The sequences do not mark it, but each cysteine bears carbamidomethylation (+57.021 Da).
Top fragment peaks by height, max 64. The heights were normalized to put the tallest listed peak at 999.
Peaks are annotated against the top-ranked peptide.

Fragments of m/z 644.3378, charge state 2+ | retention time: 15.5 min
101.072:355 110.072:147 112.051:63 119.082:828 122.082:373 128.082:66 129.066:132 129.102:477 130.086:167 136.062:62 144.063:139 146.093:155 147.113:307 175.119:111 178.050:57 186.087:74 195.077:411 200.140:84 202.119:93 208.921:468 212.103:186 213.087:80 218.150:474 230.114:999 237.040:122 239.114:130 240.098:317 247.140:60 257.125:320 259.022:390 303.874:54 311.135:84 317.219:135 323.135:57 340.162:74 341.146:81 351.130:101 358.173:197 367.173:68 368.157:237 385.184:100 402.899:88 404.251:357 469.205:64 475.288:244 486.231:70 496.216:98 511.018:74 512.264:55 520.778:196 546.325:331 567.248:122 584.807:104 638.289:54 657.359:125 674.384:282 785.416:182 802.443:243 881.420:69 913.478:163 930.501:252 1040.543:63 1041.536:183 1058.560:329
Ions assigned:
147.113 → y1 +K
218.150 → y2 +A
317.219 → y3 +V
404.251 → y4 +S
475.288 → y5 +A
546.325 → y6 +A
674.384 → y7 +Q
802.443 → y8 +Q
930.501 → y9 +Q
1058.560 → y10 +Q
230.114 → b2 +TQ
358.173 → b3 +Q
486.231 → b4 +Q
129.102 → y1-18
130.086 → y1-17
200.140 → y2-18
657.359 → y7-17
785.416 → y8-17
913.478 → y9-17
1040.543 → y10-18
1041.536 → y10-17
520.778 → y10-18^2+
584.807 → y11-18^2+
212.103 → b2-18
213.087 → b2-17
340.162 → b3-18
341.146 → b3-17
469.205 → b4-17
202.119 → a2
257.125 → int(QQ)
385.184 → int(QQQ)
101.072 → immonium Q
Best hit: TQQQQQAASVAK
Conf.: almost certain, 99%
Calculated mass: 1286.6579 Da | Error: +2.5 ppm | Matched intensity: 58% | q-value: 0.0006 | Stretches of unproven order: T1-Q2

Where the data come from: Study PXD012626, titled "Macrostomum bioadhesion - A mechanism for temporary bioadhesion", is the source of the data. Organism: Macrostomum lignano. Proteolysis was carried out with trypsin. Note that the data were acquired on Q Exactive with HCD fragmentation.